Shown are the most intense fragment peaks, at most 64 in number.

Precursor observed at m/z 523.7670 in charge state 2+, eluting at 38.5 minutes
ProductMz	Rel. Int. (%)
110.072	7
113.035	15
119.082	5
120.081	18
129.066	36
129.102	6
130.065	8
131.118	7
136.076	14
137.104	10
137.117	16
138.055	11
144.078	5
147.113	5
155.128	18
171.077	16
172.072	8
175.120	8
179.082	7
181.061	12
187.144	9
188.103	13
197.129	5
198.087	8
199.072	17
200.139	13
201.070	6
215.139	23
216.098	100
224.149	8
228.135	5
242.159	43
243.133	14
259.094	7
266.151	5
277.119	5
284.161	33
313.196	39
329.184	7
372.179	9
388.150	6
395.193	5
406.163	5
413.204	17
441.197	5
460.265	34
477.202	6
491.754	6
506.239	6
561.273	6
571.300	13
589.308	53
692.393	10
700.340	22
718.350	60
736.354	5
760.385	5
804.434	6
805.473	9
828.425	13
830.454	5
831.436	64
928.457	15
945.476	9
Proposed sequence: TNLEEFASK[Label:13C(6)15N(2)]
Probability: 99%
Elemental formula: C39[13C]6H71N9[15N]2O17; Calculated monoisotopic mass: 1045.5171 Da; Explained intensity: 66%; Protein: Vacuolar-sorting protein SNF8 (SNF8, Q96H20); Precursor neutral mass: 1045.519 Da; Order taken from the database: none
Annotation: 120.08 is imm(F), 137.12 is y1-H2O, 155.13 is y1, 188.10 is a2, 198.09 is b2-H2O, 199.07 is b2-NH3, 200.14 is internal NL-CO, 215.14 is internal LE-CO, 216.10 is b2, 224.15 is y2-H2O, 228.14 is internal NL, 242.16 is y2, 243.13 is internal LE, 259.09 is internal EE, 277.12 is internal EF, 313.20 is y3, 329.18 is b3, 372.18 is internal LEE, 388.15 is internal EEF-H2O, 406.16 is internal EEF, 441.20 is b4-NH3, 460.27 is y4, 477.20 is internal EEFA, 571.30 is y5-H2O, 589.31 is y5, 700.34 is y6-H2O, 718.35 is y6, 831.44 is y7, 928.46 is y8-NH3, 945.48 is y8

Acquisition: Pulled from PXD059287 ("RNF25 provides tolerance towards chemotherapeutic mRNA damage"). The sample was obtained from Homo sapiens. Sample conditions: strain: HAP1; material: cells; dose: 5 µM; time: 4 hours; extract: diGly (ubiquitin remnant) peptide enrichment. The proteins underwent trypsin digestion. Fragment spectra were generated by HCD and measured on Q Exactive Plus.